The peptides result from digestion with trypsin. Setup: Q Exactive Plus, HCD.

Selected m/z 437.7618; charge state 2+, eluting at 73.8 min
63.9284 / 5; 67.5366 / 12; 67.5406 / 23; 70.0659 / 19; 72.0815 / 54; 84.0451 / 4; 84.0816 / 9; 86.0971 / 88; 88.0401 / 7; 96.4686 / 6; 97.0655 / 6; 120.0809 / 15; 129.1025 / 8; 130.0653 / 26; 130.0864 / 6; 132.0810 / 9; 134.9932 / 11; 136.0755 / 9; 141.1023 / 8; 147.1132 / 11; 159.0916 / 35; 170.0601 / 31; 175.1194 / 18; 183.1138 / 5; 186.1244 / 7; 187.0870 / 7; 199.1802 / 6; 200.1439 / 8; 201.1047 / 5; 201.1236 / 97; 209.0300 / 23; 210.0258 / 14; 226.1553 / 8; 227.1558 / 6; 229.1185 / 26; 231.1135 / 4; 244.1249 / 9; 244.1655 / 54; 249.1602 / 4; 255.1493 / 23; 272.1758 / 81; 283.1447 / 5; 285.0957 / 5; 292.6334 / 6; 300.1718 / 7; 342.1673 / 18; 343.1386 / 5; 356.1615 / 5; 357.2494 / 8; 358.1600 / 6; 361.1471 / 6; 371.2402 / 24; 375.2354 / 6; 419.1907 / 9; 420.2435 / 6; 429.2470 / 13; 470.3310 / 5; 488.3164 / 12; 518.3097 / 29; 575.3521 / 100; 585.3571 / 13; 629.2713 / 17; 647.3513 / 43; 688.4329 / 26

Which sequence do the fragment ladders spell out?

Given a precursor m/z of 437.7618 and a charge of 2+, the neutral mass equals 873.509 Da.

From a start of water plus a proton (19.018), the y ions read from the C-terminal end:
y1 175.1194: +156.1016 = R
y3 375.2354: +200.1160 = a gap that could be L/I + S, or T + V
y4 488.3164: +113.0810 = L/I
y5 575.3521: +87.0357 = S
y6 688.4329: +113.0808 = L/I
Interval from the last y ion to the full peptide (MH+): 186.08 = W

Reading, N- to C-terminus: WLSL(200.1160 Da)R (unresolved stretches are given as masses). Read L as L or I.

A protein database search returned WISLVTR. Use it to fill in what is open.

Gap 200.1160 -> VT (200.116)
Total: 873.507 Da calculated, 873.509 Da from the precursor.

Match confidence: 98%
Peak labels: 72.0815 is V immonium; 86.0971 is L/I immonium; 159.0916 is W immonium; 175.1194 is y1; 272.1758 is a2; 300.1718 is b2; 375.2354 is y3; 429.2470 is parent-NH3(2+); 488.3164 is y4; 575.3521 is y5; 688.4329 is y6